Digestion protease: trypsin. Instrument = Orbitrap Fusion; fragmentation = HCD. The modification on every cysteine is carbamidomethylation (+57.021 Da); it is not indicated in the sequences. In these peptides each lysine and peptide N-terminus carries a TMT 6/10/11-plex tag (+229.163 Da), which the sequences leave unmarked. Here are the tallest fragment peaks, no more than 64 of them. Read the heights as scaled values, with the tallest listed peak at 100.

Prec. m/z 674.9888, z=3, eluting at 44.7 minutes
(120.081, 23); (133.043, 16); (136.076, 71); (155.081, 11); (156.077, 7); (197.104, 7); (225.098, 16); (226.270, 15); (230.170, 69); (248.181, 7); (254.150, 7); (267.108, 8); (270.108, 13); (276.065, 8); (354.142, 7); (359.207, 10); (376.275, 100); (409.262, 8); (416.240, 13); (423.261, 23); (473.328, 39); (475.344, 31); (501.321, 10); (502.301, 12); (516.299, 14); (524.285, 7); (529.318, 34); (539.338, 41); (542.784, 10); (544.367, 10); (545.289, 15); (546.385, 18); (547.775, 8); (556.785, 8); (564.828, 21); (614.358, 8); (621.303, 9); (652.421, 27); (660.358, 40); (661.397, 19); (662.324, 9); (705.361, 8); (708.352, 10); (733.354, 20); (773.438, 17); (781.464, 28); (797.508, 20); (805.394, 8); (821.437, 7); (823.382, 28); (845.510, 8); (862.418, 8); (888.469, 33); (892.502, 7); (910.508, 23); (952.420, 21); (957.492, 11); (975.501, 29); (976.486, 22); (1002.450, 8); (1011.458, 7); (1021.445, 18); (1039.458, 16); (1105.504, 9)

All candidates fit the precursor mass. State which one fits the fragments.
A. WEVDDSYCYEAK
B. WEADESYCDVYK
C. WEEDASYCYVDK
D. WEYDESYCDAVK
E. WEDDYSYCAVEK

Candidate D. b and y ions matched to peaks: 2 for A, 3 for B, 2 for C, 10 for D and 2 for E.

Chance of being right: 99%
Marked peaks: 133.043 C(cam) immonium; 136.076 Y immonium; 230.170 intact tag; 376.275 y1; 475.344 y2; 545.289 b2; 546.385 y3; 661.397 y4; 708.352 b3; 821.437 y5; 823.382 b4; 952.420 b5; 1011.458 a6; 1021.445 b6-H2O; 1039.458 b6